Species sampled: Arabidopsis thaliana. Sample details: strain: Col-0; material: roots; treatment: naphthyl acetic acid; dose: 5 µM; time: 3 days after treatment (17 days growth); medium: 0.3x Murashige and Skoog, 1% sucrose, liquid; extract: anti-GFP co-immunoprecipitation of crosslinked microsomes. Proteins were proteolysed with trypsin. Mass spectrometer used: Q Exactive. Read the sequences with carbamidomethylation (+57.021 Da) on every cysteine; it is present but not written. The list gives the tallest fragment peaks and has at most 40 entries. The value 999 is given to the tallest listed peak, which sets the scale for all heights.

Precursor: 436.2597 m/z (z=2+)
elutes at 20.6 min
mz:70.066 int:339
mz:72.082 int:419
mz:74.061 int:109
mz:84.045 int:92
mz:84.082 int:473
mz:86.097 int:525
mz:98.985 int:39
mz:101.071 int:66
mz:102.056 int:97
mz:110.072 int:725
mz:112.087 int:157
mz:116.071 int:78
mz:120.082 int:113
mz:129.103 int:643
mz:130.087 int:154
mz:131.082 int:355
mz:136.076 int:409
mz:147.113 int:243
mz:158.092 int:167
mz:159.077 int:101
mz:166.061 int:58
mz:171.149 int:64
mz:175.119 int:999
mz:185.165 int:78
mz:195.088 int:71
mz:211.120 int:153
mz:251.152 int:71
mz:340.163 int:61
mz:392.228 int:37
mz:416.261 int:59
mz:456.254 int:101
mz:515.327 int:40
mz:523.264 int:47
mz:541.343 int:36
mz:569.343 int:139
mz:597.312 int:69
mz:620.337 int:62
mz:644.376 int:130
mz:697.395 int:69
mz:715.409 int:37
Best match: AREVLQR [very high]
PTMs: none
Precursor mass error: +1.5 ppm
Matched intensity: 44%
Cleavages seen: 5 of 6
Precursor neutral mass: 870.505 Da
Order not shown by the fragments: A1-R2
Peak identities: 72.08 -> imm. V | 84.05 -> imm. E-H2O | 86.10 -> imm. L/I | 101.07 -> imm. Q | 102.06 -> imm. E | 112.09 -> imm. R-NH3 | 158.09 -> y1-NH3 | 175.12 -> y1 | 211.12 -> b2-NH3 | 340.16 -> b3-NH3 | 392.23 -> y6-NH3++ | 416.26 -> y3 | 456.25 -> b4 | 515.33 -> y4 | 541.34 -> a5 | 569.34 -> b5 | 644.38 -> y5 | 697.40 -> b6